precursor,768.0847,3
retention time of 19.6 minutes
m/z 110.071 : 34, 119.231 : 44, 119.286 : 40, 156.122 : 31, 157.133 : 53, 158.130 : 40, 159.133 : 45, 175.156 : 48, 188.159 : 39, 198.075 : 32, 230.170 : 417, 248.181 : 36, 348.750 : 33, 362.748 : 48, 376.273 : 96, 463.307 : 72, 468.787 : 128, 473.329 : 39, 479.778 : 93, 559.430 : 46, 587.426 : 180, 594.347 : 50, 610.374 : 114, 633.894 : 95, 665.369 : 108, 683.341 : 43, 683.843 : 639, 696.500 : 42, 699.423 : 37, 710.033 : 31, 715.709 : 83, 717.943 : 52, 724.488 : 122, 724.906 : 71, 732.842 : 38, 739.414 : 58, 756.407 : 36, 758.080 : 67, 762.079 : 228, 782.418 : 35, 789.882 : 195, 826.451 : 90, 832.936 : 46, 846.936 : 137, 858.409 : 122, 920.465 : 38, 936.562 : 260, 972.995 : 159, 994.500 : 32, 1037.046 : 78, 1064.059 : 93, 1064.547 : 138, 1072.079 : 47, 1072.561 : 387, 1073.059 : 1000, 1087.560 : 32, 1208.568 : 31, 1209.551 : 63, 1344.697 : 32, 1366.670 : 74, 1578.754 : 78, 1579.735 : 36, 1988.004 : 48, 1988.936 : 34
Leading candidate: unassigned
Observed mass: 2301.232 Da

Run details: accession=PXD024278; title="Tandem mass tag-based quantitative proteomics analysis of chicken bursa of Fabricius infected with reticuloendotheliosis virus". The sample analysed here came from Gallus gallus. Sample details: strain: specific-pathogen-free chicken; material: bursa of Fabricius; fraction: 5. Cleaved with trypsin. Tandem mass spectra were obtained on Q Exactive Plus by means of HCD fragmentation.